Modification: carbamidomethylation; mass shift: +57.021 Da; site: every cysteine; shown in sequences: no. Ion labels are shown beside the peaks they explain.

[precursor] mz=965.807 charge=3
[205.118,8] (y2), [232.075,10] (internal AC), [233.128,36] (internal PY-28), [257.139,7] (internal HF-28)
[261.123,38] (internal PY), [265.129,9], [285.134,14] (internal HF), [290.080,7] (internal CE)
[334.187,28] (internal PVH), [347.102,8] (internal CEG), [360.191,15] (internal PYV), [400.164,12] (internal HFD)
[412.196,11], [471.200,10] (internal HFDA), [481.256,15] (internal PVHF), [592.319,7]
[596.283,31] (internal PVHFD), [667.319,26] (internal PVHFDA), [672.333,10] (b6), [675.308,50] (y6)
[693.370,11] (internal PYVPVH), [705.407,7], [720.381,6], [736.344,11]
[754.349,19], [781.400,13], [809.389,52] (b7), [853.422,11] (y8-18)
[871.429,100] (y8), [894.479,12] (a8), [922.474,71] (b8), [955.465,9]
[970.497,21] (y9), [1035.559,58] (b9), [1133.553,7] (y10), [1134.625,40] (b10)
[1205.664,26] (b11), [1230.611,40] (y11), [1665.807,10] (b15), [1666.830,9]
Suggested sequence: TTQANK[Formyl]HIIVACEGNPYVPVHFDASV - 0.35
Measured neutral mass: 2894.399 Da

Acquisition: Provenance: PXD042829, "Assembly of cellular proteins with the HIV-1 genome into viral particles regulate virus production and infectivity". The sample was sourced from Homo sapiens. The proteins had been digested by trypsin. Mass spectrometer: Q Exactive. The software merged each recognised isotope cluster into one peak at charge 1.